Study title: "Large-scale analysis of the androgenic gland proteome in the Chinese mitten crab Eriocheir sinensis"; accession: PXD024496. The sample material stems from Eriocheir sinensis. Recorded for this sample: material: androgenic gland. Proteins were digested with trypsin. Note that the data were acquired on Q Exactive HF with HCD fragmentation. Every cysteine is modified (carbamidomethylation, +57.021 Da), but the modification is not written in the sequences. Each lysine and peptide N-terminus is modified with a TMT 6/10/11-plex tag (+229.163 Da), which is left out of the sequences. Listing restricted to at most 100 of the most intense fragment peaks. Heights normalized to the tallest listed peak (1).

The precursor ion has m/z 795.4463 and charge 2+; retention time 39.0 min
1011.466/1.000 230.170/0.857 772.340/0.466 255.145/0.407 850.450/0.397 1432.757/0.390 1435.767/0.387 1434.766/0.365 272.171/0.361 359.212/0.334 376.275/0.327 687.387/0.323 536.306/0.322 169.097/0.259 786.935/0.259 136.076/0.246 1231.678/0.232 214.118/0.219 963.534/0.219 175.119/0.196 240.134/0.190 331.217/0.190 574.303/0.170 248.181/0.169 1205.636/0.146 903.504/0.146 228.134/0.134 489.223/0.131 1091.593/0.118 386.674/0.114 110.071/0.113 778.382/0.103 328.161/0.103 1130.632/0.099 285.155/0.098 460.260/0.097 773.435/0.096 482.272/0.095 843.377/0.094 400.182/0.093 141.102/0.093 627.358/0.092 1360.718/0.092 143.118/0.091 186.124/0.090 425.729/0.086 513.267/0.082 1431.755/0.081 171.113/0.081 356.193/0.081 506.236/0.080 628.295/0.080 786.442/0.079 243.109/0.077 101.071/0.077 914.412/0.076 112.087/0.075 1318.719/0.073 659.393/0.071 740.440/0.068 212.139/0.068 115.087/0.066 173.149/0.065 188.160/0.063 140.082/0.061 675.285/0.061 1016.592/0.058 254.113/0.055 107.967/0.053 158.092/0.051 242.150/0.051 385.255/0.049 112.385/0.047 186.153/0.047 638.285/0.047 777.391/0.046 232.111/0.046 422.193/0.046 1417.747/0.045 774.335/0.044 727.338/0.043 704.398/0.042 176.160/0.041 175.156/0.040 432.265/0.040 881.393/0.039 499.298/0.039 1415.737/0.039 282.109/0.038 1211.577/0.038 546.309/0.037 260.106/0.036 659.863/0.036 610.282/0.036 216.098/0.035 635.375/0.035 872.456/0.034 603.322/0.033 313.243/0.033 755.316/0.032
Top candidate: ETNLYIQNIPR
How sure: 0.99
Modifications: only the fixed ones
Formula: C68[13C]4H117N18[15N]O21
Theoretical neutral mass: 1588.8776 Da
Precursor error: +0.3 ppm
Intensity explained: 43%
Backbone bonds with an ion: 10 of 10
Observed mass: 1588.878 Da
Matched peaks: 175.119 y1+, 272.171 y2+, 385.255 y3+, 499.298 y4+, 627.358 y5+, 740.440 y6+, 903.504 y7+, 1016.592 y8+, 1130.632 y9+, 1231.678 y10+, 359.212 b1+, 460.260 b2+, 574.303 b3+, 687.387 b4+, 850.450 b5+, 963.534 b6+, 1091.593 b7+, 1205.636 b8+, 1318.719 b9+, 158.092 y1-NH3+, 255.145 y2-NH3+, 482.272 y4-NH3+, 331.217 a1+, 432.265 a2+, 546.309 a3+, 659.393 a4+, 786.442 p-H2O++, 786.935 p-NH3++, 356.193 internal-IQN, 101.071 immonium Q, 112.087 immonium R-NH3, 136.076 immonium Y, 230.170 cleaved tag